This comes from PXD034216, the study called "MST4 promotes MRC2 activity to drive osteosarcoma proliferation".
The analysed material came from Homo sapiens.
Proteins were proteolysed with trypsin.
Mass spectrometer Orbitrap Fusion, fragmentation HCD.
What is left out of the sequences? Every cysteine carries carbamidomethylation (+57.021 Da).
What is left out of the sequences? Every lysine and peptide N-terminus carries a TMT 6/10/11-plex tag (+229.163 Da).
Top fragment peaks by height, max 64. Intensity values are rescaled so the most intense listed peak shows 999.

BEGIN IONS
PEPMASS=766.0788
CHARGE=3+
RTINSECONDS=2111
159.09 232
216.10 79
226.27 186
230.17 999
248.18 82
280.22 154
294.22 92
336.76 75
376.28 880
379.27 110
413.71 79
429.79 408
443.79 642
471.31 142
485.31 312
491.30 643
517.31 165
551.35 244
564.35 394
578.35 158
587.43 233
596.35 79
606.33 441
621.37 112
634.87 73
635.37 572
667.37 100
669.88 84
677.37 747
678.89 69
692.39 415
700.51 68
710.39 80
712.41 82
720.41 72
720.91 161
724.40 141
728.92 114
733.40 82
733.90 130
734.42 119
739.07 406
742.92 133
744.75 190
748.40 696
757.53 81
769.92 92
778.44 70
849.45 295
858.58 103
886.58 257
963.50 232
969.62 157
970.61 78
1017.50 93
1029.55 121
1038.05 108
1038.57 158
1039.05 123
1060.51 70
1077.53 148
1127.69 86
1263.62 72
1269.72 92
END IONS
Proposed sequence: KLGEM[Oxidation]WNNTAADDK, 99%
Elemental formula: C91[13C]12H165N22[15N]3O31S | Mass error: +0.3 ppm | Cleavages seen: 13 of 13 | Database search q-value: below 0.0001 | Precursor neutral mass: 2295.215 Da | Residues whose order the peaks leave open: none
Ions assigned:
y1 +K 376.28
y2 +D 491.30
y3 +D 606.33
y4 +A 677.37
y5 +A 748.40
y6 +T 849.45
y7 +N 963.50
y8 +N 1077.53
y9 +W 1263.62
b1 +K 587.43
b1++ 294.22
b2 +L 700.51
b3 +G 757.53
b3++ 379.27
b4 +E 886.58
b4++ 443.79
b5++ +M[Oxidation] 517.31
b7++ +WN 667.37
b8++ +N 724.40
y8-NH3 1060.51
b5-CH4SO 969.62
a4 858.58
internal NT 216.10
W immonium 159.09
whole tag 230.17